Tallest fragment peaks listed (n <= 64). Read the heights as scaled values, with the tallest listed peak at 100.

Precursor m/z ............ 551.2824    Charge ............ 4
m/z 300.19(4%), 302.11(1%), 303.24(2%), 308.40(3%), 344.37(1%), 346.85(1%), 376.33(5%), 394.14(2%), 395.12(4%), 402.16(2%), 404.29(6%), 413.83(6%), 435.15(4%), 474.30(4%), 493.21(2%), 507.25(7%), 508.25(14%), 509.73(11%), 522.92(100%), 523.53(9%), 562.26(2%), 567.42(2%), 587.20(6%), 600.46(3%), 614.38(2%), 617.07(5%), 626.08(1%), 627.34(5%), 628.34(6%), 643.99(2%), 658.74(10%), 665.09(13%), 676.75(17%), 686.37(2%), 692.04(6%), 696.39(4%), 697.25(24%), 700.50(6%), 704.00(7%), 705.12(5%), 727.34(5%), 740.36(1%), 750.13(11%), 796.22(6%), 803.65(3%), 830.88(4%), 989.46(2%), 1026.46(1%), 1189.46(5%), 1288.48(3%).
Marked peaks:
474.30 → y9++
686.37 → y13++
523.53 → b11++
727.34 → b8-NH3+
Peptide candidates:
1) NEDSGPSGSVDLPLTSTLTALK [weak, 60%]

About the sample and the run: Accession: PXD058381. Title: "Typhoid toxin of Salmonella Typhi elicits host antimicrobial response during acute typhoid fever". The analysed material came from Homo sapiens. Plasma proteomics of human participants challenged with wild-type toxigenic or toxin-negative Salmonella Typhi, compared with uninfected baseline samples. The study asks which host proteins are released in response to typhoid toxin during bacteraemia. Recorded for this sample: material: blood plasma, immunodepleted of 14 abundant proteins. Protein cleavage by trypsin. Mass spectrometer: LTQ Orbitrap Elite. Fragmentation method: CID. Fragment masses are of low resolution, good to about 0.5 m/z.